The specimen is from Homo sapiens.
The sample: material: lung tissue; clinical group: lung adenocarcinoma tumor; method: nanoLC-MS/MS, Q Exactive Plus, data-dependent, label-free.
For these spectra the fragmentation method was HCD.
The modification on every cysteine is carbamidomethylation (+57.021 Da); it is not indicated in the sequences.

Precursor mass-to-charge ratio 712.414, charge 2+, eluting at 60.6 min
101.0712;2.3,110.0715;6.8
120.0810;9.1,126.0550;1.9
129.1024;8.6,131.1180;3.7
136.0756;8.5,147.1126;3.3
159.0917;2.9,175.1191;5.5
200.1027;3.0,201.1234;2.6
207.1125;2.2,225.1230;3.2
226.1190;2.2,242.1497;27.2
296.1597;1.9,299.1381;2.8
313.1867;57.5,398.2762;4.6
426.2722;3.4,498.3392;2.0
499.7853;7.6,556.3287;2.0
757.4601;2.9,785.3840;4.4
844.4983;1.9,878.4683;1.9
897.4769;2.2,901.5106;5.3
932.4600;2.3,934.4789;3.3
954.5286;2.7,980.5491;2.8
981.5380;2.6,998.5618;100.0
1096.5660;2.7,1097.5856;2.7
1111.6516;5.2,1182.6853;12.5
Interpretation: IQALPGSGTTPLLR (confident, 99%)
Modified residues: none
Chemical formula: C63H110N18O19
Monoisotopic mass: 1422.8195 Da
Bond coverage: 8 of 13
Source protein: Periplakin (PPL, O60437)
Residues: 574-587
Neutral mass: 1422.813 Da
Stretches of unproven order: I1-Q2, G8-T10, P11-L13
Ions assigned: Q immonium (101.0712), y1 (175.1191), int(QA) (200.1027), b2-NH3 (225.1230), b2 (242.1497), b3-NH3 (296.1597), b3 (313.1867), a4 (398.2762), b4 (426.2722), y4 (498.3392), y10++ (499.7853), y11++ (556.3287), y7 (757.4601), y8 (844.4983), y9 (901.5106), y10-H2O (980.5491), y10-NH3 (981.5380), y10 (998.5618), y11 (1111.6516), y12 (1182.6853)